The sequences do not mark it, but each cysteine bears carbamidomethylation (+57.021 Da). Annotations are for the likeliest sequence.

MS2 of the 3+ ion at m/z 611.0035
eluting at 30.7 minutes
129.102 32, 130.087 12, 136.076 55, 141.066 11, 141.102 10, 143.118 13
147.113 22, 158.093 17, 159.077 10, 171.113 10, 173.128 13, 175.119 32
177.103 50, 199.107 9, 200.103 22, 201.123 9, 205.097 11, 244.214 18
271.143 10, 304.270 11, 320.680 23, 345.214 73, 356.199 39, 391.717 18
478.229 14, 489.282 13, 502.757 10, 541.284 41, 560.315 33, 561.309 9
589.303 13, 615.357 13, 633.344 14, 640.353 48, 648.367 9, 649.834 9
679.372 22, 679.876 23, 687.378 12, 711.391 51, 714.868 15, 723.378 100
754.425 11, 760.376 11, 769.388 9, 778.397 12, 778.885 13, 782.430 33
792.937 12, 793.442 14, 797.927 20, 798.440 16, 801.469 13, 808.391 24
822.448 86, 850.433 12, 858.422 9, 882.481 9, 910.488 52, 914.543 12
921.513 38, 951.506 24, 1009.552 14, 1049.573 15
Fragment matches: 175.119 y1 +R, 489.282 y4 +NSL, 560.315 y5 +A, 723.378 y6 +Y, 822.448 y7 +V, 921.513 y8 +V, 1049.573 y9 +Q, 356.199 b3 +RQA, 541.284 b5 +AN, 271.143 b5(2+), 640.353 b6 +V, 320.680 b6(2+), 711.391 b7 +A, 782.430 b8 +A, 391.717 b8(2+), 910.488 b9 +Q, 1009.552 b10 +V, 158.093 y1-NH3, 143.118 int VA-CO, 171.113 int VA, 173.128 int SL-CO, 200.103 int QA, 201.123 int SL, 136.076 Imm-Y
Ranked matches:
1. RQAANVAAQVVYANSLR (high)
Elemental formula: C78H131N27O24 | Calculated monoisotopic mass: 1829.9860 Da | Matched intensity: 55% | Protein match: Rhoptry protein ROP13 (TGGT1_312270, A0A125YQ57) | Order not shown by the fragments: R1-A3, A4-N5, N14-L16

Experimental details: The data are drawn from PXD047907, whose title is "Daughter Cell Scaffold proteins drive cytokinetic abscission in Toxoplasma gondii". The sample was taken from Toxoplasma gondii GT1. Digest: trypsin. The peptides were measured on Q Exactive.